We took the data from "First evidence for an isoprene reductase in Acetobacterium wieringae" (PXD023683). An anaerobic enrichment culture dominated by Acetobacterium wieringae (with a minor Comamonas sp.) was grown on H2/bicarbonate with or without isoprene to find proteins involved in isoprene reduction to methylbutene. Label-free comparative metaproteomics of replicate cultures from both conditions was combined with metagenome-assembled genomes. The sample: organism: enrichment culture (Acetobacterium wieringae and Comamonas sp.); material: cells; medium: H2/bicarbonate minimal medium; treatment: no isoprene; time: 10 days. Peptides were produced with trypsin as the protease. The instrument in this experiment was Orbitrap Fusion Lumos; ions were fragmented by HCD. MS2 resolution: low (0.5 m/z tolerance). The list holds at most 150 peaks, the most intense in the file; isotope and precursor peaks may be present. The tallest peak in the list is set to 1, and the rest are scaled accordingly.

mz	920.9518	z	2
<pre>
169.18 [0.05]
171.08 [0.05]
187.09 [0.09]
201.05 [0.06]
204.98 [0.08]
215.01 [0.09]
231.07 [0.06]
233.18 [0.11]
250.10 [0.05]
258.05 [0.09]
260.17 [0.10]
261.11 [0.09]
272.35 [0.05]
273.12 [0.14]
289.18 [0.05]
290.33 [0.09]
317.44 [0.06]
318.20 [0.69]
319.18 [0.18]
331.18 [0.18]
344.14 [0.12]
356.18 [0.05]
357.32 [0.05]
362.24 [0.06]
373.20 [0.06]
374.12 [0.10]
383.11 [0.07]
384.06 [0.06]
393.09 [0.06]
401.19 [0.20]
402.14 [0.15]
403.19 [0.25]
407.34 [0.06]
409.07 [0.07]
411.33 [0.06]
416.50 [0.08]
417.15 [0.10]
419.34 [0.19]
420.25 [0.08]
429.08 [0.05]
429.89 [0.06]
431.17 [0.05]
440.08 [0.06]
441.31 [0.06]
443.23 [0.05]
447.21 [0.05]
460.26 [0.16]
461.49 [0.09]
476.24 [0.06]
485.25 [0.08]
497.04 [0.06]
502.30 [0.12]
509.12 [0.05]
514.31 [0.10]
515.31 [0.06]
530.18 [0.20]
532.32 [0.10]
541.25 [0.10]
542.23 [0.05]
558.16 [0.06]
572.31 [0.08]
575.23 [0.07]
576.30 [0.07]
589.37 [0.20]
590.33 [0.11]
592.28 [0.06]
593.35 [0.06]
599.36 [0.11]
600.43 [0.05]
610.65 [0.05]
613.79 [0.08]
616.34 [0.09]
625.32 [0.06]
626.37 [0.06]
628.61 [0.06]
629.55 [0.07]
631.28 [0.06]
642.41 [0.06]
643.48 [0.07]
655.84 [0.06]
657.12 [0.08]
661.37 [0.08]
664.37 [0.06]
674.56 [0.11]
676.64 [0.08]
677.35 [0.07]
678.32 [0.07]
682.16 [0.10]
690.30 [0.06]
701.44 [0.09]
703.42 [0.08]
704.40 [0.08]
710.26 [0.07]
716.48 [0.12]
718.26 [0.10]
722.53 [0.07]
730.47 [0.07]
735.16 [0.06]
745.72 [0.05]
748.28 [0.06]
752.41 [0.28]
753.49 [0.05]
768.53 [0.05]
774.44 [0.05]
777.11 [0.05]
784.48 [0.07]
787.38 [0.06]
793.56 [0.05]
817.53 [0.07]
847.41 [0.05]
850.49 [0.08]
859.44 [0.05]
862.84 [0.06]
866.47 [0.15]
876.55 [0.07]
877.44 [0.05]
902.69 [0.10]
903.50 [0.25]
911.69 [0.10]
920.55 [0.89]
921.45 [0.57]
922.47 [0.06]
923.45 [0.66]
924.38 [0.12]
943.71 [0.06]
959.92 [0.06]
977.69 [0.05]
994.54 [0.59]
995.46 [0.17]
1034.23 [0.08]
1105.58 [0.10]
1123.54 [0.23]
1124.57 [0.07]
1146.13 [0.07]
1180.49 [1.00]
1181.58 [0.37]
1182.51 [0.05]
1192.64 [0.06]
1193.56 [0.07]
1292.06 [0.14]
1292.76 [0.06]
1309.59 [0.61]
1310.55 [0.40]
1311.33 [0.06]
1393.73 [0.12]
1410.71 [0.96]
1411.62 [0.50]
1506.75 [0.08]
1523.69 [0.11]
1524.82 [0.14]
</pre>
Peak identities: y2+ +LK = 260.17, y3+ +A = 331.18, y4+ +E = 460.26, y5+ +E = 589.37, y6+ +Y = 752.41, y7+ +N = 866.47, y8+ +G = 923.45, y9+ +A = 994.54, y10+ +E = 1123.54, y11+ +G = 1180.49, y12+ +E = 1309.59, y13+ +T = 1410.71, y14+ +L = 1523.69, b2+ +LG = 171.08, b3+ +F = 318.20, b5+ +LT = 532.32, b6+ +E = 661.37, b7+ +G = 718.26, b8+ +E = 847.41, y4-NH3+ = 443.23, y5-NH3+ = 572.31, y10-H2O+ = 1105.58, y14-NH3+ = 1506.75, b5-H2O+ = 514.31, a3+ = 290.33, a4+ = 403.19, a7+ = 690.30, y6+ 13C = 753.49, y8+ 13C = 924.38, y9+ 13C = 995.46, y10+ 13C = 1124.57, y11+ 13C = 1181.58, y12+ 13C = 1310.55, y13+ 13C = 1411.62
Peptide candidates:
* LGFLTEGEAGNYEEALK: confident, 99%
Modifications: none; Theoretical neutral mass: 1839.8891 Da; Share of listed intensity explained: 46%; Cleavages seen: 14 of 16; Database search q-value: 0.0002; Neutral mass: 1839.889 Da; Residues whose order the peaks leave open: L1-G2, L16-K17